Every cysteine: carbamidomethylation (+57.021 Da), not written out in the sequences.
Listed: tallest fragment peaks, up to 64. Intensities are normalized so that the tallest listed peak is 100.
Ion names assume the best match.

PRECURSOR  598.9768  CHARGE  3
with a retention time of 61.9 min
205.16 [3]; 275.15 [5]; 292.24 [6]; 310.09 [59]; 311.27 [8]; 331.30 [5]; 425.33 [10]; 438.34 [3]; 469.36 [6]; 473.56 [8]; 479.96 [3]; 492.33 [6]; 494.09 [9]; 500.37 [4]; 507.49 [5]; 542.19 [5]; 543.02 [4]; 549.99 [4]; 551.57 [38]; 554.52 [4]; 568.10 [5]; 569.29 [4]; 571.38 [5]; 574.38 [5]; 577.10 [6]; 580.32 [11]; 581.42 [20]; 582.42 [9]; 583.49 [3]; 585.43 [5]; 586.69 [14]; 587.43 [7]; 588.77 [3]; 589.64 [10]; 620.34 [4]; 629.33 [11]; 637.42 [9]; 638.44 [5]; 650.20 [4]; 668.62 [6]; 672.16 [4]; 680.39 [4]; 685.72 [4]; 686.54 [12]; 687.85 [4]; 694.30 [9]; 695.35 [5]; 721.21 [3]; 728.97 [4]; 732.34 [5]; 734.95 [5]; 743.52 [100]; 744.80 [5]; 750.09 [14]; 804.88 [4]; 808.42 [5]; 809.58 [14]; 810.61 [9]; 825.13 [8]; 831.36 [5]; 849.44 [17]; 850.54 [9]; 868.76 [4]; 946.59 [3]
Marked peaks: [(310.09, "y2 +YK"), (694.30, "y6"), (809.58, "y7 +D"), (946.59, "y8 +H"), (438.34, "b4"), (585.43, "b5 +F"), (686.54, "b6 +T"), (849.44, "b7 +Y"), (494.09, "b8++ +H"), (551.57, "b9++ +D"), (629.33, "b11++ +VG"), (743.52, "b13++ +LN[Deamidated]"), (825.13, "b14++ +Y"), (292.24, "y2-H2O"), (425.33, "y3 or b7++"), (695.35, "y6 M+1"), (810.61, "y7 M+1"), (850.54, "b7 M+1")]
Rank 1: RPAIFTYHDVGLN[Deamidated]YK (prob. 0.99)
Error: -0.8 ppm; Intensity explained: 55%; Bond coverage: 9 of 14; Residues the ladder does not order: R1-I4, V10-G11, L12-N13

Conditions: The sample originates from Mus musculus. Sample details: strain: C57BL/6J; material: soleus muscle; treatment: spaceflight. Cleaved with trypsin. The instrument was LTQ Orbitrap Elite. Fragments were measured at unit resolution, so match them within 0.5 m/z.